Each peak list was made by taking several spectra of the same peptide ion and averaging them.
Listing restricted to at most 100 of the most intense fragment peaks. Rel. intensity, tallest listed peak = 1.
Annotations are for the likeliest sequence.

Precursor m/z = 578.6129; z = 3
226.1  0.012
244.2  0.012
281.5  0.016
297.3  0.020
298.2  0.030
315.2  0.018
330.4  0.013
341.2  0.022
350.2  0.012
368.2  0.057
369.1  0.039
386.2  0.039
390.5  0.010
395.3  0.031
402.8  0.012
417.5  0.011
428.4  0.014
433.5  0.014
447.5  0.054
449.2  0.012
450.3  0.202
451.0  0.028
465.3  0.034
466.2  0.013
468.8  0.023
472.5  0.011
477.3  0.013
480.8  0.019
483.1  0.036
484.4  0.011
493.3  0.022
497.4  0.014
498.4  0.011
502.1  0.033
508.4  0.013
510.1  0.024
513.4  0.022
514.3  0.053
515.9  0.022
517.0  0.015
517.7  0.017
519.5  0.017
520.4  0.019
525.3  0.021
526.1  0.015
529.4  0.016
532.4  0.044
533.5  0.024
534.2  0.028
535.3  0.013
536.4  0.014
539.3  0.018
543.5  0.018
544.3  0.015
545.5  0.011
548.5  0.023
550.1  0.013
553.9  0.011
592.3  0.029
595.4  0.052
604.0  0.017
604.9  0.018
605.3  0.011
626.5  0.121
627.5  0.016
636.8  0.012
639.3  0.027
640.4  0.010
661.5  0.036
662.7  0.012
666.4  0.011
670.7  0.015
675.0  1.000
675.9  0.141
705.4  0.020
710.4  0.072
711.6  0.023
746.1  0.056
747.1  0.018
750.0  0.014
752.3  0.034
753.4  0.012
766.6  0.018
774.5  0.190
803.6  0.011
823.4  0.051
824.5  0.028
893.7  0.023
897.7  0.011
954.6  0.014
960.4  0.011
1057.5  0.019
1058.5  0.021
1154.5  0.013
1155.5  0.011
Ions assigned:
395.3,y3
510.1,y4
639.3,y5
752.3,y6
823.4,y7
626.5,y11++
675.0,y12++
450.3,y12+++
710.4,y13++
746.1,y14++
386.2,b4
774.5,b8
548.5,b11++
493.3,y4-NH3
298.2,b3-NH3
368.2,b4-H2O
465.3,b5-H2O
466.2,b5-H2O M+1
640.4,y5 M+1
753.4,y6 M+1
824.5,y7 M+1
Leading candidate: QDAAPPPPHAIEDGYR
Certainty: very strong, 99%
Mods: none | Elemental formula: C76H112N22O25 | Calculated monoisotopic mass: 1732.8169 Da | Explained intensity: 58% | Source protein: Uncharacterized protein YdeI (ydeI, P31130) | Location: 27-42 | Organism: Escherichia coli

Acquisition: The analysed material came from Escherichia coli. Fragmentation by CID. Fragment m/z values are accurate only to about 0.5.